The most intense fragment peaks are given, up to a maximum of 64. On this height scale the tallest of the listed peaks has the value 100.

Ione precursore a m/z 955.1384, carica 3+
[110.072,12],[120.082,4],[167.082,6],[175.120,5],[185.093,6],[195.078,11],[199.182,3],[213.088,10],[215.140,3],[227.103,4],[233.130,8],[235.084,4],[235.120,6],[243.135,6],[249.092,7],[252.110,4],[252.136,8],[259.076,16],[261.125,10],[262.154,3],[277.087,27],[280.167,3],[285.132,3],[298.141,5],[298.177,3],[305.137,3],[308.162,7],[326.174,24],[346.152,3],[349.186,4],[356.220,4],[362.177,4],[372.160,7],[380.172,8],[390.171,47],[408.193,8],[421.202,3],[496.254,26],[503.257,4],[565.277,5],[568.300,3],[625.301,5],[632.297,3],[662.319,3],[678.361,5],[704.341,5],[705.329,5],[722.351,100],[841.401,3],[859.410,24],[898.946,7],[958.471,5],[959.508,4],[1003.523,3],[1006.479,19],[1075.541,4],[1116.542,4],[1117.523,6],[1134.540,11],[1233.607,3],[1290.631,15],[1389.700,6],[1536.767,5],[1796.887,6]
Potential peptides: {"M[+15.9949]EIIELANHPYFVGVQFHPEFSSR": "high, 99%"}
Formula: C132H191N33O37S
Theoretical neutral mass: 2862.3799 Da
Precursor mass error: +4.7 ppm
Intensity explained: 82%
Bonds covered: 18 of 23
Organism: Homo sapiens
Observed mass: 2862.393 Da
Residues the ladder does not order: M1-E2, L6-H9, P10-Y11
Peak labels:
y6+	722.35
b3+	390.17
b2+	277.09
y4+	496.25
b3-CH4SO+	326.17
y7+	859.41
y8+	1006.48
b2-H2O+	259.08
y11+	1290.63
H immonium	110.07
y9+	1134.54
b2-CH4SO+	213.09
internal-PY	261.13
internal-PY-CO	233.13
internal-PYF	408.19
b3-H2O+	372.16
y15++	898.95
a2+	249.09
y15+	1796.89
internal-EI	243.14
internal-HP	235.12
y12+	1389.70
y6-NH3+	705.33
y6-H2O+	704.34
y13+	1536.77
y5+	625.30
y1+	175.12
y16-H2O++	958.47
F immonium	120.08
b4+	503.26
internal-EII	356.22
a3+	362.18
y3+	349.19
internal-PE	227.10
internal-NH	252.11
b5+	632.30
internal-EI-CO	215.14
y10+	1233.61
y2+	262.15
b5-CH4SO+	568.30
b9-CH4SO+	1003.52
y7-H2O+	841.40
y7-H2O++	421.20

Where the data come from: The sample derives from Homo sapiens. Cleaved with trypsin. MS/MS fragmentation: HCD.